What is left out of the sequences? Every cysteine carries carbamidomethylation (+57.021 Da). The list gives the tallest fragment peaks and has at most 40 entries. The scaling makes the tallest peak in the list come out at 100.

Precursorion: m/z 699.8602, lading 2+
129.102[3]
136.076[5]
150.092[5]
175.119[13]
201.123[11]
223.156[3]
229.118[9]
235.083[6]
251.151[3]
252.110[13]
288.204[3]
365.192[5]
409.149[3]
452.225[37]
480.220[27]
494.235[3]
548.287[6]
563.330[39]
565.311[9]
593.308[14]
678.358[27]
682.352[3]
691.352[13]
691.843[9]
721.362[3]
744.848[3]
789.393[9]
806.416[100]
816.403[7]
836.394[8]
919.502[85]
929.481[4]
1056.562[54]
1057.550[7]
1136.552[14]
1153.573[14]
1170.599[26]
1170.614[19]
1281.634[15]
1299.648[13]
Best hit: VENHIQDFQLR
Confidence in the match: 0.99
Modified residues: none | Chemical formula: C61H95N19O19 | Calculated mass: 1397.7052 Da | Precursor mass error: +0.5 ppm | Bonds covered: 9 of 10 | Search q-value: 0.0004 | Observed mass: 1397.706 Da | Cleavage: one end was not made by the enzyme
Fragment annotation: 175.119 y1 | 288.204 y2 | 563.330 y4 | 678.358 y5 | 806.416 y6 | 919.502 y7 | 1056.562 y8 | 1170.599 y9 | 1299.648 y10 | 229.118 b2 | 480.220 b4 | 593.308 b5 | 721.362 b6 | 836.394 b7 | 789.393 y6-NH3 | 1153.573 y9-NH3 | 1281.634 y10-H2O | 201.123 a2 | 452.225 a4 | 565.311 a5 | 691.352 p-NH3^2 | 223.156 int(HI-CO) | 251.151 int(HI) | 252.110 int(NH) | 365.192 int(NHI) | 494.235 int(ENHI)

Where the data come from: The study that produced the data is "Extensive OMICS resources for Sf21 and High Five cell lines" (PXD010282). Organisms in this study: Spodoptera frugiperda and Trichoplusia ni. Recorded for this sample: strain: High Five; material: cells; extract: tryptic peptides, high pH reversed-phase prefractionated; method: MaxQuant Andromeda peak list, HCD FTMS. Digestion of the proteins employed trypsin. These are deconvoluted peaks, so an ion of higher charge, the precursor included, can appear at its 1+ m/z.